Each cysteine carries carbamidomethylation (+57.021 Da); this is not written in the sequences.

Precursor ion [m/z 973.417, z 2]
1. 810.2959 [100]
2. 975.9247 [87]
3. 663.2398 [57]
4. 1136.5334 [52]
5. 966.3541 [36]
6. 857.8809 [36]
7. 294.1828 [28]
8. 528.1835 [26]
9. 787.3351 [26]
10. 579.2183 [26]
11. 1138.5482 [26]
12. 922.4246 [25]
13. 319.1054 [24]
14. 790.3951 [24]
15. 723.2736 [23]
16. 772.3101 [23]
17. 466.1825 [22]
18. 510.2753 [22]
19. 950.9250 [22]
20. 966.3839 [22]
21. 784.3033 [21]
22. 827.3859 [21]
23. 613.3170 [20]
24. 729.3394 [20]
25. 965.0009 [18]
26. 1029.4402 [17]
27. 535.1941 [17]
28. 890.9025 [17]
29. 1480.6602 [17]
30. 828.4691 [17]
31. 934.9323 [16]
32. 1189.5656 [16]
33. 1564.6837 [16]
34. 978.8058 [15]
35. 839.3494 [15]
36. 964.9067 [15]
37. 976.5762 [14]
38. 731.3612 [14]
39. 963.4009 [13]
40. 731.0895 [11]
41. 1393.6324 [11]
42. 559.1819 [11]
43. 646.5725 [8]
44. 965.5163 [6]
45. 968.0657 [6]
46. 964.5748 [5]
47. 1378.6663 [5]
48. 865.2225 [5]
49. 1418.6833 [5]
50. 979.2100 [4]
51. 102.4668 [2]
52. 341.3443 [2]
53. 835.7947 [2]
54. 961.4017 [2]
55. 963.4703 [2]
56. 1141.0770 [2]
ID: CAFSSQEPYFGYSGAFK
Estimated probability: 0.90
Formula: C90H120N20O27S
Theoretical neutral mass: 1944.8352 Da
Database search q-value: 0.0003
Measured neutral mass: 1944.819 Da
Order not shown by the fragments: C1-A2, F3-S4, Q6-E7, P8-F10, G11-A15, F16-K17
What each peak is: b7 at 810.30; b6-H2O at 663.24; y10 at 1136.53; y15^2+ at 857.88; y2 at 294.18; b4 at 466.18; y7 at 729.34; b5-H2O at 535.19; y13 at 1480.66; p-NH3^2+ at 964.91; y12 at 1393.63

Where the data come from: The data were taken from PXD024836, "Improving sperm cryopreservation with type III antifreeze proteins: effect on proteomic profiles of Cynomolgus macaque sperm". Enzymatic digestion was performed using trypsin. MS/MS acquired on timsTOF Pro.